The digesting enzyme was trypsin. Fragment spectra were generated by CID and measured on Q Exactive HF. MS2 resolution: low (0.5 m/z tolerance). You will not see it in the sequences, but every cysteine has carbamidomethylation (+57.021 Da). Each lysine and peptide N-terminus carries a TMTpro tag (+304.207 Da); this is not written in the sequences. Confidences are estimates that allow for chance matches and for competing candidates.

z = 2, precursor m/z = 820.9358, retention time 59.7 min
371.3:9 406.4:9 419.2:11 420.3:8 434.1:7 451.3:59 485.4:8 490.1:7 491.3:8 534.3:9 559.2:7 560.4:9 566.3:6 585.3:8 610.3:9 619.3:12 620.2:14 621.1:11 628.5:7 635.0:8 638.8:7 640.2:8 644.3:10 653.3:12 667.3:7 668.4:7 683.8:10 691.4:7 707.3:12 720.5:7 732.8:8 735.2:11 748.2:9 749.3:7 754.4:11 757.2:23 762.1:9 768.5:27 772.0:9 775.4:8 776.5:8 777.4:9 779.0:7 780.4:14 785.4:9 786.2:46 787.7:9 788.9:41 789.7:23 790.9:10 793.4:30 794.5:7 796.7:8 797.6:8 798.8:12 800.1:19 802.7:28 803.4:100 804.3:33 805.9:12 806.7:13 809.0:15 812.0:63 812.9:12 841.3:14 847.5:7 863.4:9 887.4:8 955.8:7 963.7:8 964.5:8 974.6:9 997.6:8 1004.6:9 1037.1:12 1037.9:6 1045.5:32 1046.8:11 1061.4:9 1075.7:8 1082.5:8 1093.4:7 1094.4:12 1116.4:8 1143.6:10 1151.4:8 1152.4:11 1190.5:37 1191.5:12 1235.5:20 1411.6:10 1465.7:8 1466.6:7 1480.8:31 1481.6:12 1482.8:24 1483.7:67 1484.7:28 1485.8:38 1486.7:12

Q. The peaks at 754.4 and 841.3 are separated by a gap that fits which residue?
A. Taking the difference yields 86.9, in agreement with serine (S), residue mass 87.0.

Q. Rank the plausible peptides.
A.
1. TSSSSSFSDK 0.99

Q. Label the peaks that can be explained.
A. 406.4 b1, 434.1 y1-NH3, 451.3 y1, 566.3 y2, 653.3 y3, 667.3 b4, 754.4 b5, 812.0 parent-H2O(2+), 841.3 b6, 887.4 y5, 974.6 y6, 1061.4 y7, 1190.5 b9, 1191.5 b9+i, 1235.5 y9

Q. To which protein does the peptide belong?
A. Protein ENL (MLLT1, Q03111), residues 318 to 327.

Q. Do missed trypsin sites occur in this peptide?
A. No site was missed.